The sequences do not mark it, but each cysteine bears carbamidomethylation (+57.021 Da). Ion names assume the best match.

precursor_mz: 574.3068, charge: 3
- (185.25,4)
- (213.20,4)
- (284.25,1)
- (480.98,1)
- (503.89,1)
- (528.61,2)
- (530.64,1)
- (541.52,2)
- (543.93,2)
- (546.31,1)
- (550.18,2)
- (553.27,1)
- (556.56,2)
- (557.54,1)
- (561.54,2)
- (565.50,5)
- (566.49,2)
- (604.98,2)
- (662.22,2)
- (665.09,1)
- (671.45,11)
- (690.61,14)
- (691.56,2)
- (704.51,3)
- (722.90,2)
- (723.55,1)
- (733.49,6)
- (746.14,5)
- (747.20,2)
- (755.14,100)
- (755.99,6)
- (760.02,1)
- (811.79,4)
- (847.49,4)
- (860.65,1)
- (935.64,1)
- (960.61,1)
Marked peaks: y13(2+) (690.61), y14(2+) (755.14), y15(2+) (811.79), b2 (213.20), a2 (185.25)
Assignment: VIEGNSGLFVAM(+15.99)PSKR, strong, 90%
PTMs: oxidation on M12
Elemental formula: C75H125N21O23S
Calculated mass: 1719.8978 Da
Mass error: +0.5 ppm
From protein: Putative septation protein SpoVG (spoVG, A6QEF1)
Protein positions: 36-51
Taxon: Staphylococcus aureus
Observed mass: 1719.899 Da
Residues the ladder does not order: G4-R16

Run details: Sample source (organism): Staphylococcus aureus subsp. aureus str. Newman. Sample conditions: strain: Newman; material: cells; medium: chemically defined medium without methionine; treatment: methionine addition after methionine deprivation; dose: 10 mM methionine; time: 240 min after methionine addition; method: Orbitrap Elite, label-free. Digested with trypsin. Fragmentation method: CID. Fragment masses are of low resolution, good to about 0.5 m/z.